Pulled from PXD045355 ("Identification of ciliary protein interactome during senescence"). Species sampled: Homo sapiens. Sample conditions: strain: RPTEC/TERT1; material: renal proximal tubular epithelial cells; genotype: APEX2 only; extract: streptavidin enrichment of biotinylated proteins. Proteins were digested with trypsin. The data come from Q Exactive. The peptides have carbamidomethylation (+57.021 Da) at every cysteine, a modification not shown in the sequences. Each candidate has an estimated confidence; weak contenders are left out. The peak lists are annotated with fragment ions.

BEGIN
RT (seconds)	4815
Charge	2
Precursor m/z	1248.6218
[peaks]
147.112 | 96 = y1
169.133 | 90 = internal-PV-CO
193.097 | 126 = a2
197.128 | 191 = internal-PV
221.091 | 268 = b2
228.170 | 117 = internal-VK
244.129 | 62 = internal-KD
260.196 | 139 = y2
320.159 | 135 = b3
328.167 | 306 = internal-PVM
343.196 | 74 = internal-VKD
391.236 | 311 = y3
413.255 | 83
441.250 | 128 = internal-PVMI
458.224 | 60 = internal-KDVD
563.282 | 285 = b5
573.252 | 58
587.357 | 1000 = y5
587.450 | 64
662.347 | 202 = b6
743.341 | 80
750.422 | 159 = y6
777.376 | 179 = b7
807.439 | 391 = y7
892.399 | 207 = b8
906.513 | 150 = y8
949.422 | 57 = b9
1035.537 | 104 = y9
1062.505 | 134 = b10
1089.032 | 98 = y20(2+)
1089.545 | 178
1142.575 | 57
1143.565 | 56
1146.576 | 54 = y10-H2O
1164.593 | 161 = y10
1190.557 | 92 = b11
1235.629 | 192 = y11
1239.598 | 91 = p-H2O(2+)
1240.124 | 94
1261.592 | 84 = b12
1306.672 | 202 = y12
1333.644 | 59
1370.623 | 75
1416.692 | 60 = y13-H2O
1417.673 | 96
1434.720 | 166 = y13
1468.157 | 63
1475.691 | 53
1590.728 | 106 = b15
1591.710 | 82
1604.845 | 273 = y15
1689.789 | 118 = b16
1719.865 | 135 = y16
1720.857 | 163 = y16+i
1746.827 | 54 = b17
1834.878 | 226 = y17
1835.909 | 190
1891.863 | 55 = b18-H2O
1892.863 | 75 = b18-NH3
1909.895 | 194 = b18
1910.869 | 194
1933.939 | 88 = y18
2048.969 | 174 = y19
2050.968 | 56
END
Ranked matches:
1. GYVKDVDDGLQAAEEVGYPVMIK	near certain, 99%
Calculated monoisotopic mass: 2495.2254 Da
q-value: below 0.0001
Protein: Acetyl-CoA carboxylase 1 (ACACA, Q13085)
Protein positions: 289-311
Measured neutral mass: 2495.229 Da
Stretches of unproven order: G1-Y2, P19-V20